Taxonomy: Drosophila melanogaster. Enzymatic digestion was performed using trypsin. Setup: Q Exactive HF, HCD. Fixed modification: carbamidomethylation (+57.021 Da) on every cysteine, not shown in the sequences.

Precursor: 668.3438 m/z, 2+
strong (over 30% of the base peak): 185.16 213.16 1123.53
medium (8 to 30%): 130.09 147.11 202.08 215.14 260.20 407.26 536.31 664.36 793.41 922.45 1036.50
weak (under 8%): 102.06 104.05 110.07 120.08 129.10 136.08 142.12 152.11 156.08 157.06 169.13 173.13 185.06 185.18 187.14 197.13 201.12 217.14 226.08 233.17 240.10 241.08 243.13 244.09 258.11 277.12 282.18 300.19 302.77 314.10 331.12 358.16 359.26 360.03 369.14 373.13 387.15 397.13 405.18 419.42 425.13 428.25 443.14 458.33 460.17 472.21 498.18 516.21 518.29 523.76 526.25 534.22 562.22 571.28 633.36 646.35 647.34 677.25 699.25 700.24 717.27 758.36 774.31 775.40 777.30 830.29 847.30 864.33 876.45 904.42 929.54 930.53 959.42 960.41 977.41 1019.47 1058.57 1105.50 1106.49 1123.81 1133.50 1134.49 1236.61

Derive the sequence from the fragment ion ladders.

The precursor ion at m/z 668.3438 carries charge 2+, so its neutral mass is 1334.673 Da.

Beginning at water plus a proton (19.018), read the y ions from the C-terminus:
y1 147.11: +128.09 = K
y2 260.20: +113.09 = L/I
y3 407.26: +147.06 = F
y4 536.31: +129.05 = E
y5 664.36: +128.05 = Q
y6 793.41: +129.05 = E
y7 922.45: +129.04 = E
y8 1036.50: +114.05 = N
y9 1123.53: +87.03 = S
y10 1236.61: +113.08 = L/I
What is left from the last y ion to MH+: 99.07 = V

b ladder as read from the N-terminus, with a proton (1.007) as the base:
b2 213.16: +212.15 = possibly L/I + V
b3 300.19: +87.03 = S

Matched peptide: VLSNEEQEFIK. Calculated mass: 1334.672 Da. Telling L from I takes more than these masses.

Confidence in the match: 99%
Peak assignments:
a2 185.16
y9 1123.53
b2 213.16
y1 147.11
y6 793.41
y3 407.26
y8 1036.50
y7 922.45
y1-NH3 130.09
y2 260.20
y4 536.31
y5 664.36
SN internal 202.08
LS-CO internal 173.13
y1-H2O 129.10
LS internal 201.12
y9-NH3 1106.49
EQ internal 258.11
imm F 120.08
y10 1236.61
y5-NH3 647.34
QEF internal 405.18
SNE internal 331.12
EQ-H2O internal 240.10
b3 300.19
SNEE internal 460.17
NEE internal 373.13
y5-H2O 646.35
y6-H2O 775.40
imm E 102.06
NE internal 244.09
y4-H2O 518.29
EQEF internal 534.22
y8-NH3 1019.47
EF internal 277.12
b3-H2O 282.18
NE-H2O internal 226.08
b5-NH3 526.25